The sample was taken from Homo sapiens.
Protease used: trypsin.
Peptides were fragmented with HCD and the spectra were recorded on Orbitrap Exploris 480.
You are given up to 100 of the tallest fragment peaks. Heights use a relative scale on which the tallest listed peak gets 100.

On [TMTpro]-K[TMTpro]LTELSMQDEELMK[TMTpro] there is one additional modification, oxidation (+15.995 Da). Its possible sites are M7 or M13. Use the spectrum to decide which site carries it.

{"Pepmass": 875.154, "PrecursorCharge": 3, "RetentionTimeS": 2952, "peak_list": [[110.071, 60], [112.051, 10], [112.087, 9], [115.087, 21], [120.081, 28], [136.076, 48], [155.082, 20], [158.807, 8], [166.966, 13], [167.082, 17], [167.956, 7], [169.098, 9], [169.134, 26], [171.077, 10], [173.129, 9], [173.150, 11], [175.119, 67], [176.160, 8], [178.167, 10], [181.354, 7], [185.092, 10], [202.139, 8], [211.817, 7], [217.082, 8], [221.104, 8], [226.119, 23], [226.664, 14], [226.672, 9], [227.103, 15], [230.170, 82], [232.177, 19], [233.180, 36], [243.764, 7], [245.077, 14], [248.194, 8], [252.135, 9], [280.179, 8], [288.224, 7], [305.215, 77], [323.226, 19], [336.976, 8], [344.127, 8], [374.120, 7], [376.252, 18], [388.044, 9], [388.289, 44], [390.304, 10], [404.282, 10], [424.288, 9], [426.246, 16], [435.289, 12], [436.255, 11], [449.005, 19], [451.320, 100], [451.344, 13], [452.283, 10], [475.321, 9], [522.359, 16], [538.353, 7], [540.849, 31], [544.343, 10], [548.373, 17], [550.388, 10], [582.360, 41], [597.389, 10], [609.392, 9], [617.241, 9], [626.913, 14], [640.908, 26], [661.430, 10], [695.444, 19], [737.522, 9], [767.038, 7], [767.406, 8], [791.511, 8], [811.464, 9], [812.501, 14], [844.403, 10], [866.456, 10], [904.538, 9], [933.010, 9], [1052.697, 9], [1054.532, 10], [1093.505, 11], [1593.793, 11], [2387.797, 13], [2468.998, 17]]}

Putting the modification on M7 matches y2+ at 582.360 and y3+ at 695.444; putting it on M13 does not. The modification resides on M7; written in full, [TMTpro]-K[TMTpro]LTELSM[Oxidation]QDEELMK[TMTpro].

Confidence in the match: almost certain
Labelled peaks: 305.22 -> whole tag; 451.32 -> y1+; 540.85 -> b4++; 582.36 -> y2+; 597.39 -> b5++; 640.91 -> b6++; 695.44 -> y3+; 737.52 -> b1+